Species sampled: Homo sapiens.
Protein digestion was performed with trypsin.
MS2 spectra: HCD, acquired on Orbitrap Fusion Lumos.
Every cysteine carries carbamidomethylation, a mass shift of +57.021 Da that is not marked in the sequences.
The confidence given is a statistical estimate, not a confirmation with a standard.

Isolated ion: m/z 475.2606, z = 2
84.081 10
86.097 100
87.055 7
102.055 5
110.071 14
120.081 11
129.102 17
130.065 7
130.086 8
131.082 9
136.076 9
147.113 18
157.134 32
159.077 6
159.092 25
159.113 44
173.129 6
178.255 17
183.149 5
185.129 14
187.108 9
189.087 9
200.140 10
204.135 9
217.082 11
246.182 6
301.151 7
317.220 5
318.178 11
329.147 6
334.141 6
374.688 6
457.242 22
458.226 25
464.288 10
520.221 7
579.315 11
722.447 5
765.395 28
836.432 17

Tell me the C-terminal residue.
Lysine, K.

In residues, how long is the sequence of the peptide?
Length: 8 residues.

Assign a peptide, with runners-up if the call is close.
LAWDFAVK (very high)

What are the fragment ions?
84.08  K-NH3 immonium
86.10  L/I immonium
120.08  F immonium
129.10  y1-H2O
130.09  y1-NH3
147.11  y1
157.13  a2
159.09  W immonium
185.13  b2
246.18  y2
317.22  y3
334.14  internal DFA
374.69  y6-NH3++
464.29  y4
520.22  internal AWDF
579.32  y5
765.40  y6
836.43  y7

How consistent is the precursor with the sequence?
The deviation from the calculated m/z of 475.2607 is -0.3 ppm.

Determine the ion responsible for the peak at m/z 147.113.
The peak at m/z 147.113 comes from y1, that is, the last residue (K), charge 1+.